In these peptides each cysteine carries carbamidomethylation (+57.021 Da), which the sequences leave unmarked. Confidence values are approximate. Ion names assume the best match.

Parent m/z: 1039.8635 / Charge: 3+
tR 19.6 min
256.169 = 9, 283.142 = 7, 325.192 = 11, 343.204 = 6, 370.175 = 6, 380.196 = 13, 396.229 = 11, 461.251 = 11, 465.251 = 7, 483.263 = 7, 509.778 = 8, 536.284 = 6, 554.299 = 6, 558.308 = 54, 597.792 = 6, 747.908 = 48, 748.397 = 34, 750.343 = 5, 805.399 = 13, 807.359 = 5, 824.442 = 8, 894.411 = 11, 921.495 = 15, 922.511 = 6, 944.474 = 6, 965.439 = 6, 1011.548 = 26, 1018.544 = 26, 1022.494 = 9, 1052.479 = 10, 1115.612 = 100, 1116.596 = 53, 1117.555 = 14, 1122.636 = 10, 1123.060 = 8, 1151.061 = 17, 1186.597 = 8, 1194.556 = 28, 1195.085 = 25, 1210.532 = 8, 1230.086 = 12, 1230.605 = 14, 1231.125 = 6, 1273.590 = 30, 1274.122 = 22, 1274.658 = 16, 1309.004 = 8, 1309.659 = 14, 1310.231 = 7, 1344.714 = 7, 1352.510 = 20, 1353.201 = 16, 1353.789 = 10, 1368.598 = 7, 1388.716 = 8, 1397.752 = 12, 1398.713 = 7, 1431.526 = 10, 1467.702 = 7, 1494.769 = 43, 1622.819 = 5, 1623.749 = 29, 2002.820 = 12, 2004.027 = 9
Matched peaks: y(7) at 824.442, y(8) +P at 921.495, y(8)²⁺ at 461.251, y(9) +P at 1018.544, y(9)²⁺ at 509.778, y(10) +P at 1115.612, y(10)²⁺ at 558.308, y(13) +PGQ at 1397.752, y(14) +P at 1494.769, y(14)²⁺ at 747.908, y(15) +Q at 1622.819, y(17)²⁺ +HQ at 944.474, y(21)²⁺ at 1151.061, y(23)²⁺ +AS at 1230.086, b(3) +AIA at 256.169, b(4) +S at 343.204, b(14) at 1230.605, b(17) +HQQ at 1623.749, b(4)-H2O at 325.192, b(5)-H2O at 396.229, b(6)-H2O at 483.263, b(7)-H2O at 554.299, internal PGQ at 283.142, internal QPPG at 380.196, internal PCVHQQ at 750.343
First choice: AIASASASASGPCVHQQPPGQPPPPQLSSHR
Confidence: highly likely, 90%
Next best: -
Chemical formula: C132H209N43O43S | Theoretical neutral mass: 3116.5210 Da | Mass error: +15.3 ppm | Explained intensity: 48% | Backbone bonds with an ion: 12 of 30 | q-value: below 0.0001 | Taxon: Homo sapiens | Stretches of unproven order: A1-A3, A5-S8, A9-S10, G11-V14, H15-Q16, P19-Q21, P25-R31

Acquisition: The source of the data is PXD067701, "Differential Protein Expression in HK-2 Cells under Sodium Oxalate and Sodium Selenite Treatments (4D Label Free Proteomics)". Organism of origin: Homo sapiens. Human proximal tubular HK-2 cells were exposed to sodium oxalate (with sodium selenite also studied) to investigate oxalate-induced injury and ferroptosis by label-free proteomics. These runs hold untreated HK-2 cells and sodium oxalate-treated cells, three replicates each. Conditions of this sample: strain: HK-2; material: cells. Digestion enzyme: trypsin. Mass spectrometer Q Exactive, fragmentation HCD.